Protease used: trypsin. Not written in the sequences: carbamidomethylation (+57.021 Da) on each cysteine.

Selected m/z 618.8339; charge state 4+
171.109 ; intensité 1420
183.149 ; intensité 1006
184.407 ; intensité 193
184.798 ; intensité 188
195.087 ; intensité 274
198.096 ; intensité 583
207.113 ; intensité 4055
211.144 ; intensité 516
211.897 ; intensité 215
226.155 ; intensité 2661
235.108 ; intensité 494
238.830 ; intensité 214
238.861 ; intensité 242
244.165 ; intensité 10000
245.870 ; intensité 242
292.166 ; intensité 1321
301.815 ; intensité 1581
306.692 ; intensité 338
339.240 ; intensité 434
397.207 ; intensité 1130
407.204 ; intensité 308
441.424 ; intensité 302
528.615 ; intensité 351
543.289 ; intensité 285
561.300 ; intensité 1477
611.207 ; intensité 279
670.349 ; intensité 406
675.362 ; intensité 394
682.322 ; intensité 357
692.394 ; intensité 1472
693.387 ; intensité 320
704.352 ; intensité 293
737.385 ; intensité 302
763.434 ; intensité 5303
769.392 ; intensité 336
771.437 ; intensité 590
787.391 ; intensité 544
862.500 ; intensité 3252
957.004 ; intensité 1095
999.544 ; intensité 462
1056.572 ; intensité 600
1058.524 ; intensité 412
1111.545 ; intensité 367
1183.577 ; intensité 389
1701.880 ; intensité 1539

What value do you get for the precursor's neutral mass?
Take the m/z, subtract 1.00728, multiply what remains by 4, and you get 2471.306 Da.

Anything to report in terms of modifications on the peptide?
No modification to report.

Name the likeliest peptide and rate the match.
AYKPTPIKESDSVGHVATFSLPK
ID confidence: high, 99%

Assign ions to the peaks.
mz,ion
244.17,y2
763.43,y7
207.11,a2
862.50,y8
226.16,y2-H2O
1701.88,y16
561.30,b5
692.39,y6
292.17,int YK
183.15,int PI-CO
1056.57,y10
771.44,b7
787.39,y15 2+
211.14,int PI
235.11,b2
999.54,y9
339.24,y3-H2O
1058.52,b20 2+
670.35,y13-H2O 2+
675.36,y6-NH3
737.39,b14 2+
543.29,b5-H2O
195.09,int GH